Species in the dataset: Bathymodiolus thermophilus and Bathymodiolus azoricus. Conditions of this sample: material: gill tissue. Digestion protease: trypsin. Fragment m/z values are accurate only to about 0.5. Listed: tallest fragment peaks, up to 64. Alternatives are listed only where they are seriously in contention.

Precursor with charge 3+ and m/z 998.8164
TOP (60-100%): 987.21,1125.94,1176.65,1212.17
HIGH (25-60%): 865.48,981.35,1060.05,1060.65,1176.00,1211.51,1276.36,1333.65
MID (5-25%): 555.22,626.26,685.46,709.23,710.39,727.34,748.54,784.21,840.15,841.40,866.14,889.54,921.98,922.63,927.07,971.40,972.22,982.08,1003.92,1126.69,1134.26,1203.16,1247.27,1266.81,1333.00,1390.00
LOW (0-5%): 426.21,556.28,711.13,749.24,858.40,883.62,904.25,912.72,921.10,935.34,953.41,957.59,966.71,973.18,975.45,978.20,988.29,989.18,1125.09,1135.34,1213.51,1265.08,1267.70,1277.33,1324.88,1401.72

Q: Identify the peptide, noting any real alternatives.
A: {"ESINEATMLYLYAYDM(ox)LGSKPENLGR": "99%"}

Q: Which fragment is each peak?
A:
426.21	b4-H2O+
555.22	b5-H2O+
626.26	b6-H2O+
685.46	y6+
727.34	b7-H2O+
748.54	y13++
784.21	y14++
858.40	b8-H2O+
865.48	y15++
889.54	b15++
921.98	y16++
927.07	y24+++
957.59	y9+
971.40	b9-H2O+
972.22	b9-H2O+ 13C
1060.05	y18++
1125.94	y19++
1176.00	y20++
1211.51	y21++
1276.36	y22++
1390.00	y24++